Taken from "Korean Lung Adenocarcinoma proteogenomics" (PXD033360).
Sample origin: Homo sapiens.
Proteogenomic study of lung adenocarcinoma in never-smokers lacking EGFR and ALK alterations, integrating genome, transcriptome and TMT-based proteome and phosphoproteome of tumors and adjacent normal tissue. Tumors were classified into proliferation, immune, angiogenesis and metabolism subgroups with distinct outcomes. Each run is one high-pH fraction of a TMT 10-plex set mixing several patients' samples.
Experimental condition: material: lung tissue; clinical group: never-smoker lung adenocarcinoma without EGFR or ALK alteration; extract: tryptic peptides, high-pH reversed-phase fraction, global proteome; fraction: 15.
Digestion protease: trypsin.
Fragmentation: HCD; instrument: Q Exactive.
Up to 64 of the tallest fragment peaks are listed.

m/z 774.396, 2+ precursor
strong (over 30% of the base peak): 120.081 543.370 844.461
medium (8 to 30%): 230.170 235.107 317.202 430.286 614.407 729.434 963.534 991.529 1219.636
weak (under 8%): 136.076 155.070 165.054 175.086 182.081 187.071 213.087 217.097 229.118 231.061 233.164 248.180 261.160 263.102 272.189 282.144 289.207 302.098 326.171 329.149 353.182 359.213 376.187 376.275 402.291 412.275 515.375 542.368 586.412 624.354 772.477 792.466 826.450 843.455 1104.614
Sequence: [+229.1629]-SILADDFLDFY
Estimated probability: 0.99
PTMs: a TMT 6/10/11-plex tag on the N-terminus; Formula: C71[13C]4H107N12[15N]O22; Calculated mass: 1546.7758 Da; Backbone bonds with an ion: 10 of 10; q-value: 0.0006; Neutral mass: 1546.777 Da; Specificity: one end was not made by the enzyme; Order not fixed by the main ion series: none
What each peak is:
- 120.081: Imm-F
- 136.076: Imm-Y
- 182.081: y1
- 187.071: internal AD
- 229.118: internal LD
- 230.170: cleaved tag
- 231.061: internal DD
- 233.164: internal FL-CO
- 235.107: internal DF-CO
- 261.160: internal FL
- 263.102: internal DF
- 289.207: a1
- 302.098: internal ADD
- 317.202: b1
- 329.149: y2
- 376.187: internal DFL
- 402.291: a2
- 412.275: b2-H2O
- 430.286: b2
- 515.375: a3
- 543.370: b3
- 586.412: a4
- 614.407: b4
- 729.434: b5
- 826.450: b6-H2O
- 844.461: b6
- 963.534: a7
- 991.529: b7
- 1104.614: b8
- 1219.636: b9